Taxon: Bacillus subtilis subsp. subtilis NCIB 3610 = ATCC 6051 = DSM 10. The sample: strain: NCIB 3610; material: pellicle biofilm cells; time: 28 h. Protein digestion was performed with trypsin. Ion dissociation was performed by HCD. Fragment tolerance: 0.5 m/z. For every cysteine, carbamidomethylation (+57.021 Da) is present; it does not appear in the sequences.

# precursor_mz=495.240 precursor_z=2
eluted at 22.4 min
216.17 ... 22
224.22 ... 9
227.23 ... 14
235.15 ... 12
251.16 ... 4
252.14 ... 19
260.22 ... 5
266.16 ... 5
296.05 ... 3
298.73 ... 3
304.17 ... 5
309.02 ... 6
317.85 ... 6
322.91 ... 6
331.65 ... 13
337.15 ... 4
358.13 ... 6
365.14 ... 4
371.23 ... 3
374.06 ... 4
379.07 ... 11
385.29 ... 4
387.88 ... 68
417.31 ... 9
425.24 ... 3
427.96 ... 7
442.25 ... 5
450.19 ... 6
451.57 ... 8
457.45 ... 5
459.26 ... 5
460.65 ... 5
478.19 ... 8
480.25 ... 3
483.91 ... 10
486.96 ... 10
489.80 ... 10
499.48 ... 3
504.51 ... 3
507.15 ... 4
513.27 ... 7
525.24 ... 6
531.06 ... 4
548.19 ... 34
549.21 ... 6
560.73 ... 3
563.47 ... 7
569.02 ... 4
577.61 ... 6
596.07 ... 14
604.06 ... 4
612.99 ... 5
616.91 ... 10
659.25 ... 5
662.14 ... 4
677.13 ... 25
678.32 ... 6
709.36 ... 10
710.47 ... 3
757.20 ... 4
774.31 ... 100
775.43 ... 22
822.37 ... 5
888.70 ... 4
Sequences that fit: {"TNPEMIER": "confident, 99%"}
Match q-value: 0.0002; Taxon: Bacillus subtilis
Matched peaks:
216.17 → b2
296.05 → b3-NH3
304.17 → y2
387.88 → y6++
417.31 → y3
442.25 → b4
548.19 → y4
549.21 → y4 isotope
659.25 → y5-H2O
677.13 → y5
678.32 → y5 isotope
774.31 → y6
775.43 → y6 isotope